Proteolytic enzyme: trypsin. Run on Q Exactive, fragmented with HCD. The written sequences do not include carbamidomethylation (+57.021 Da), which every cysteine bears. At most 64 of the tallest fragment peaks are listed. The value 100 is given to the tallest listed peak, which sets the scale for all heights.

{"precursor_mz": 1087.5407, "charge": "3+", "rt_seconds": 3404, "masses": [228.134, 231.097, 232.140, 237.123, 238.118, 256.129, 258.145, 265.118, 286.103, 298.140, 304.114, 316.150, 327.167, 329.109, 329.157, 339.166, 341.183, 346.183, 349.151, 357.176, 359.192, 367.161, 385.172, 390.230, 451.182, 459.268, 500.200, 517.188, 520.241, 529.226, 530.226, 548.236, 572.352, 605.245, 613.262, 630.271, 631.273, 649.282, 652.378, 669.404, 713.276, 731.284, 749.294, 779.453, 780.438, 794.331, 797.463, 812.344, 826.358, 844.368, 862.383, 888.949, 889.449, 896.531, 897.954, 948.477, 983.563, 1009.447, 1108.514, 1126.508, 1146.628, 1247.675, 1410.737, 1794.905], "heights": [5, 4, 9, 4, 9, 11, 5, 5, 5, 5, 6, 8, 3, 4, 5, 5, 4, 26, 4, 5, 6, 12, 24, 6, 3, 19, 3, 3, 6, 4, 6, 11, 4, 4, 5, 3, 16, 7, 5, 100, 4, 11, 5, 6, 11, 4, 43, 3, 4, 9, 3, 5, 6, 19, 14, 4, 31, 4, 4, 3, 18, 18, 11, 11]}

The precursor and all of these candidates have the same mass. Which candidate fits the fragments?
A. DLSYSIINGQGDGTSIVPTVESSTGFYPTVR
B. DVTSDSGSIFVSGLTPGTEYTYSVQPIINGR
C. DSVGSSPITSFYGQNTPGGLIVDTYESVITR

B, sequence DVTSDSGSIFVSGLTPGTEYTYSVQPIINGR. Matched b and y ion counts: 1 for A, 20 for B and 1 for C.

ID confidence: 99%
Peak labels: 228.134: internal VQ, 231.097: internal TE, 232.140: y2, 237.123: internal YT-CO, 238.118: internal TPG-H2O, 256.129: internal TPG, 258.145: internal GSI, 265.118: internal YT, 286.103: internal TSD-H2O, 298.140: b3-H2O, 304.114: internal TSD, 316.150: b3, 329.157: y3-NH3, 346.183: y3, 357.176: internal TPGT, 359.192: internal SGLT, 385.172: b4-H2O, 451.182: internal GTEY, 459.268: y4, 500.200: b5-H2O, 548.236: internal PGTEY, 572.352: y5, 605.245: b6, 649.282: internal PGTEYT, 652.378: y6-NH3, 669.404: y6, 731.284: b8-H2O, 749.294: b8, 780.438: y7-NH3, 797.463: y7, 844.368: b9-H2O, 862.383: b9, 888.949: y16-H2O++, 889.449: y16-NH3++, 896.531: y8, 897.954: y16++, 948.477: y17++, 983.563: y9, 1009.447: b10, 1108.514: b11, 1146.628: y10, 1247.675: y11, 1410.737: y12, 1794.905: y16